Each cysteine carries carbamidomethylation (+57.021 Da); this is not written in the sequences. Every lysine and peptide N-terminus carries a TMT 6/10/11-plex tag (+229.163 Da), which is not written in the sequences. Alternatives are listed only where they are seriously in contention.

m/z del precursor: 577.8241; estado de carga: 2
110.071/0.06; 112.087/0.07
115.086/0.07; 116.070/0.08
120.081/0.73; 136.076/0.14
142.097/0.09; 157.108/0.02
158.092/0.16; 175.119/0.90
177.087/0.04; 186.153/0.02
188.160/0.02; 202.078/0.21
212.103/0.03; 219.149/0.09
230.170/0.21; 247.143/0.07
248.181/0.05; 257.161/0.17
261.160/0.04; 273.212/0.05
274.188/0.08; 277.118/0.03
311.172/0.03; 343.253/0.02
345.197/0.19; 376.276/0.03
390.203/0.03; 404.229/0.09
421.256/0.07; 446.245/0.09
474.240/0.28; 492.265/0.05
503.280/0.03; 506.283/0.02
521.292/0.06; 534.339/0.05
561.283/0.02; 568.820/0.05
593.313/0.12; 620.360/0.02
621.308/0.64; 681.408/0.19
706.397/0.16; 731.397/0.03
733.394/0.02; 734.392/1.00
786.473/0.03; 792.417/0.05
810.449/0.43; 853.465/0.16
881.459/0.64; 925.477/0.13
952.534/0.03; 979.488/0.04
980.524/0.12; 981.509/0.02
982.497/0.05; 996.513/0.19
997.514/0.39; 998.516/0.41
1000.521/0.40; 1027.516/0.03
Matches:
- DEFLFVR (prob. 0.99)
Mods: only the fixed ones | Chemical formula: C52[13C]4H84N11[15N]O14 | Calculated mass: 1153.6334 Da | Share of listed intensity explained: 70% | Cleavages seen: 6 of 6 | Precursor neutral mass: 1153.634 Da | Stretches of unproven order: none
Fragment assignments:
110.071/0.06 ?; 112.087/0.07 imm(R-NH3)
115.086/0.07 ?; 116.070/0.08 ?
120.081/0.73 imm(F); 136.076/0.14 ?
142.097/0.09 ?; 157.108/0.02 y1-H2O
158.092/0.16 y1-NH3; 175.119/0.90 y1
177.087/0.04 ?; 186.153/0.02 ?
188.160/0.02 ?; 202.078/0.21 ?
212.103/0.03 ?; 219.149/0.09 int. FV-CO
230.170/0.21 tag ion; 247.143/0.07 int. FV
248.181/0.05 ?; 257.161/0.17 y2-NH3
261.160/0.04 int. FL; 273.212/0.05 ?
274.188/0.08 y2; 277.118/0.03 int. EF
311.172/0.03 ?; 343.253/0.02 ?
345.197/0.19 b1; 376.276/0.03 ?
390.203/0.03 int. EFL; 404.229/0.09 y3-NH3
421.256/0.07 y3; 446.245/0.09 a2
474.240/0.28 b2; 492.265/0.05 ?
503.280/0.03 ?; 506.283/0.02 ?
521.292/0.06 ?; 534.339/0.05 y4
561.283/0.02 ?; 568.820/0.05 precursor-H2O++
593.313/0.12 a3; 620.360/0.02 ?
621.308/0.64 b3; 681.408/0.19 y5
706.397/0.16 a4; 731.397/0.03 ?
733.394/0.02 ?; 734.392/1.00 b4
786.473/0.03 ?; 792.417/0.05 ?
810.449/0.43 y6; 853.465/0.16 a5
881.459/0.64 b5; 925.477/0.13 ?
952.534/0.03 a6; 979.488/0.04 ?
980.524/0.12 b6; 981.509/0.02 ?
982.497/0.05 ?; 996.513/0.19 ?
997.514/0.39 ?; 998.516/0.41 ?
1000.521/0.40 ?; 1027.516/0.03 ?

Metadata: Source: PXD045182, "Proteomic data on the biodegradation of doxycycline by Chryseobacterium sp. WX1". The sample analysed here came from Chryseobacterium sp. P567. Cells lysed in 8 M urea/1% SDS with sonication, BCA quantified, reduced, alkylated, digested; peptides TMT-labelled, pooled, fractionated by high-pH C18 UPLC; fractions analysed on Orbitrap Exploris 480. Sample details: strain: WX1; material: cells; time: 24 h; medium: doxycycline degradation medium. Enzyme used for proteolysis: trypsin. Tandem mass spectra were obtained on Orbitrap Exploris 480 by means of HCD fragmentation.